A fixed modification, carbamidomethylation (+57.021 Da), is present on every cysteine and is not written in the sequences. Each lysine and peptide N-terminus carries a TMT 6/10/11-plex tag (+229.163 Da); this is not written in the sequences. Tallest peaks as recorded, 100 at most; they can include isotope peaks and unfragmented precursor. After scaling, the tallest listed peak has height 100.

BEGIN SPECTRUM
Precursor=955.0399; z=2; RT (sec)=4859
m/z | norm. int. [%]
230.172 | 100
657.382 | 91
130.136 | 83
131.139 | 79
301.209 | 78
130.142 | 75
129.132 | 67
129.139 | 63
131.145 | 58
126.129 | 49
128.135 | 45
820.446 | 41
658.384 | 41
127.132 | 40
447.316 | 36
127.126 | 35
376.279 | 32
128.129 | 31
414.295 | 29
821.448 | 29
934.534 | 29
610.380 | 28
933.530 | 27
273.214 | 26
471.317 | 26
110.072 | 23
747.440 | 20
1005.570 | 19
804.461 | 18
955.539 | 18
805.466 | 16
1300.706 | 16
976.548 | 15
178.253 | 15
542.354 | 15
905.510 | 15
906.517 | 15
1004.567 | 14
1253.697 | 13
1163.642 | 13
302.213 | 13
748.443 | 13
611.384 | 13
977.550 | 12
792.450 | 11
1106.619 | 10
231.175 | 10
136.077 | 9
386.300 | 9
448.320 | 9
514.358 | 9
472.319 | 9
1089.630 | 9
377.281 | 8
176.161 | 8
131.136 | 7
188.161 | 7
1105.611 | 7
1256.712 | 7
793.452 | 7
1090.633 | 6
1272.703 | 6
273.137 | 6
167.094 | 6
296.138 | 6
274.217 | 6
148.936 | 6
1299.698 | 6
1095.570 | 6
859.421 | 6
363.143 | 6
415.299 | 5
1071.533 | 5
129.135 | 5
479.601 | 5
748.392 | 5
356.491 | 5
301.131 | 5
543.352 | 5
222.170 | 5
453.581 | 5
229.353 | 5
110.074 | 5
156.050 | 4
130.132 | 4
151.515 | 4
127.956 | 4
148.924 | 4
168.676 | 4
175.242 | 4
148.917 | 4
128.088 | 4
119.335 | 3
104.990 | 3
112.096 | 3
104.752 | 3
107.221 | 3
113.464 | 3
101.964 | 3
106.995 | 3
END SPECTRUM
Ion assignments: 376.279 (y1); 447.316 (y2); 610.380 (y3); 747.440 (y4); 804.461 (y5); 905.510 (y6); 976.548 (y7); 1089.630 (y8); 748.392 (y12++); 301.209 (b1); 414.295 (b2); 471.317 (b3); 542.354 (b4); 657.382 (b5); 820.446 (b6); 933.530 (b7); 1004.567 (b8); 1105.611 (b9); 1299.698 (b11); 273.214 (a1); 386.300 (a2); 514.358 (a4); 792.450 (a6); 273.137 (internal HY-CO); 296.138 (internal TGH); 301.131 (internal HY); 110.072 (imm(H)); 136.077 (imm(Y)); 230.172 (intact tag); 126.129 (tag reporter); 127.126 (tag reporter); 127.132 (tag reporter); 128.129 (tag reporter); 128.135 (tag reporter); 129.132 (tag reporter); 129.135 (tag reporter); 129.139 (tag reporter); 130.132 (tag reporter); 130.136 (tag reporter); 130.142 (tag reporter); 131.136 (tag reporter); 131.139 (tag reporter); 131.145 (tag reporter); 231.175 (intact tag isotope); 274.217 (a1 isotope); 302.213 (b1 isotope); 377.281 (y1 isotope); 415.299 (b2 isotope); 448.320 (y2 isotope); 472.319 (b3 isotope); 611.384 (y3 isotope); 658.384 (b5 isotope); 748.443 (y4 isotope); 793.452 (a6 isotope); 805.466 (y5 isotope); 821.448 (b6 isotope); 906.517 (y6 isotope); 934.534 (b7 isotope); 977.550 (y7 isotope); 1090.633 (y8 isotope)
Potential peptides:
- ALGADYLATGHYAK [0.99]
Calculated monoisotopic mass: 1908.0511 Da | Bond coverage: 13 of 13 | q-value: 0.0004 | Protein match: tRNA-specific 2-thiouridylase MnmA (mnmA, Q24US9) | Location: 120-133 | Organism: Desulfitobacterium hafniense | Order not shown by the fragments: none

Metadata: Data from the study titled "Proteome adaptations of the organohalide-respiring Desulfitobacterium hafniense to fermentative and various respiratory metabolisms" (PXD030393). The sample was taken from Desulfitobacterium hafniense DCB-2. Recorded for this sample: strain: DCB-2; material: cells; extract: OFF-Gel peptide fraction; fraction: 09. The peptides come from proteins digested with trypsin. Instrument = Orbitrap Fusion Lumos; fragmentation = HCD.